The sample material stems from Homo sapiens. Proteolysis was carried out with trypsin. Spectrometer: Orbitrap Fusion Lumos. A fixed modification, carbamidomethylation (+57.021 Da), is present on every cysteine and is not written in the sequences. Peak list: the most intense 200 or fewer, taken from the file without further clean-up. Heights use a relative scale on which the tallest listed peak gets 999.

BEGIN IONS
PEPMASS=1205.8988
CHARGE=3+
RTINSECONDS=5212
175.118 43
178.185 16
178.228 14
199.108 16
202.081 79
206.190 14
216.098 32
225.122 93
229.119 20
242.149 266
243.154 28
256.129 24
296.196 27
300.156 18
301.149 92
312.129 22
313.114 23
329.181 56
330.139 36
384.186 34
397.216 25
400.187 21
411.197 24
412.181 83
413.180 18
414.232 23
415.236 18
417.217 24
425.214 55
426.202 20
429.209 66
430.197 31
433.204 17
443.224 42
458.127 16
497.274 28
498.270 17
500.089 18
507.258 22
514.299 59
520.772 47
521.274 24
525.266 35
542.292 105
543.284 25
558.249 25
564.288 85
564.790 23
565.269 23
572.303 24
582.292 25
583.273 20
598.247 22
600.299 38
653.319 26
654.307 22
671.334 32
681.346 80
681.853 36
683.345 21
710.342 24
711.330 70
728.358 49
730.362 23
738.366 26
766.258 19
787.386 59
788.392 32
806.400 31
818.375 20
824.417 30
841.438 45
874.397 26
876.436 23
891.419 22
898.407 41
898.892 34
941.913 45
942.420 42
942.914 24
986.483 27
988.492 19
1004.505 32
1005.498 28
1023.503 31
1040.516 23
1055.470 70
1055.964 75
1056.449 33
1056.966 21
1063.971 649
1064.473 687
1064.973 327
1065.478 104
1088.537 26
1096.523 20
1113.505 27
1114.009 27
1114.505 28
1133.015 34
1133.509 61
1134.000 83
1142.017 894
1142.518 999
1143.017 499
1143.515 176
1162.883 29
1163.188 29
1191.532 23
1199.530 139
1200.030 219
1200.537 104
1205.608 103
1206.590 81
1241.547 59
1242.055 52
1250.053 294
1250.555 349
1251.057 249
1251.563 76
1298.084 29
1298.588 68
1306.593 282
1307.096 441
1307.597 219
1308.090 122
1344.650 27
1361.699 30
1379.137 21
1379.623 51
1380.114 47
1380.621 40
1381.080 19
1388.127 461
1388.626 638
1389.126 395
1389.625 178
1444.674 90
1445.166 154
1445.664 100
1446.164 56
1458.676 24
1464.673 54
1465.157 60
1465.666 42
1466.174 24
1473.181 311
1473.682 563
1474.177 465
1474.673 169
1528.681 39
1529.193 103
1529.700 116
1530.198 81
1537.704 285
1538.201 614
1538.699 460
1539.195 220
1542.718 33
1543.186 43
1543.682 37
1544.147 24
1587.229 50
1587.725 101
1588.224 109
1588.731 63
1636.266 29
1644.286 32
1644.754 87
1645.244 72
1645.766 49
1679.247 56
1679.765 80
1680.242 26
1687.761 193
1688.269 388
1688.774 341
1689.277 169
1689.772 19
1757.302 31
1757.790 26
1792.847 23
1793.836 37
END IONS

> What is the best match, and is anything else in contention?
IQSNVEGLYLTDGVPFSCCNPHSPRPCLQNR (confidence 0.99)

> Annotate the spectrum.
| m/z | ion |
|---|---|
| 1142.518 | y19(2+) M+1 |
| 1142.017 | y19(2+) |
| 1064.473 | y17(2+) M+1 |
| 1063.971 | y17(2+) |
| 1388.626 | y23(2+) M+1 |
| 1538.201 | y26(2+) M+1 |
| 1473.682 | y25(2+) M+1 |
| 1143.017 | y19(2+) M+2 |
| 1474.177 | y25(2+) M+2 |
| 1388.127 | y23(2+) |
| 1538.699 | y26(2+) M+2 |
| 1307.096 | y22(2+) M+1 |
| 1389.126 | y23(2+) M+2 |
| 1688.269 | y29(2+) M+1 |
| 1250.555 | y21(2+) M+1 |
| 1688.774 | y29(2+) M+2 |
| 1064.973 | y17(2+) M+2 |
| 1473.181 | y25(2+) |
| 1250.053 | y21(2+) |
| 1537.704 | y26(2+) |
| 1306.593 | y22(2+) |
| 242.149 | b2 |
| 1251.057 | y21(2+) M+2 |
| 1539.195 | y26(2+) M+3 |
| 1200.030 | y20(2+) M+1 |
| 1307.597 | y22(2+) M+2 |
| 1687.761 | y29(2+) |
| 1389.625 | y23(2+) M+3 |
| 1143.515 | y19(2+) M+3 |
| 1689.277 | y29(2+) M+3 |
| 1474.673 | y25(2+) M+3 |
| 1445.166 | y24(2+) M+1 |
| 1199.530 | y20(2+) |
| 1308.090 | y22(2+) M+3 |
| 1529.700 | y26-NH3(2+) M+1 |
| 1588.224 | y27(2+) M+2 |
| 542.292 | b5 |
| 1200.537 | y20(2+) M+2 |
| 1065.478 | y17(2+) M+3 |
| 1529.193 | y26-NH3(2+) |
| 1587.725 | y27(2+) M+1 |
| 1445.664 | y24(2+) M+2 |
| 225.122 | b2-NH3 |
| 301.149 | int. SNV |
| 1444.674 | y24(2+) |
| 564.288 | y9(2+) |
| 1530.198 | y26-NH3(2+) M+2 |
| 681.346 | y11(2+) |
| 202.081 | int. SN |
| 1251.563 | y21(2+) M+3 |
| 711.330 | b7-NH3 |
| 1298.588 | y22-NH3(2+) M+1 |
| 429.209 | int. QSNV |
| 1588.731 | y27(2+) M+3 |
| 1133.509 | y19-NH3(2+) |
| 1241.547 | y21-NH3(2+) |
| 787.386 | y6 |
| 514.299 | a5 |
| 1679.247 | y29-NH3(2+) |
| 1446.164 | y24(2+) M+3 |
| 329.181 | b3 |
| 425.214 | b4-H2O |
| 1464.673 | y25-NH3(2+) |
| 1242.055 | y21-NH3(2+) M+1 |
| 1379.623 | y23-NH3(2+) |
| 1587.229 | y27(2+) |
| 728.358 | b7 |
| 520.772 | y8(2+) |
| 1380.114 | y23-NH3(2+) M+1 |
| 841.438 | b8 |
| 941.913 | y15(2+) |
| 175.118 | y1 |
| 942.420 | y15(2+) M+1 |
| 443.224 | b4 |
| 1380.621 | y23-NH3(2+) M+2 |
| 681.853 | y11(2+) M+1 |
| 330.139 | int. QSN |
| 525.266 | b5-NH3 |
| 1133.015 | y19-H2O(2+) |
| 788.392 | y6 M+1 |
| 671.334 | b6 |
| 216.098 | int. QS |
| 1004.505 | b9 |
| 1023.503 | y8-NH3 |
| 824.417 | b8-NH3 |
| 1298.084 | y22-NH3(2+) |
| 1114.505 | y18(2+) M+2 |
| 243.154 | b2 M+1 |
| 1344.650 | y11-NH3 |
| 1113.505 | y18(2+) |
| 986.483 | b9-H2O |
| 1114.009 | y18(2+) M+1 |
| 653.319 | b6-H2O |
| 738.366 | y12(2+) |
| 521.274 | y8(2+) M+1 |
| 417.217 | y3 |
| 942.914 | y15(2+) M+2 |
| 710.342 | b7-H2O |
| 564.790 | y9(2+) M+1 |
| 312.129 | int. QSN-H2O |
| 654.307 | b6-NH3 |
| 229.119 | int. VE |
| 818.375 | y13(2+) |
| 426.202 | b4-NH3 |
| 766.258 | int. PFSCCN |
| 300.156 | int. EGL |

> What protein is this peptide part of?
Rod outer segment membrane protein 1 (ROM1, Q03395), residues 199 to 229.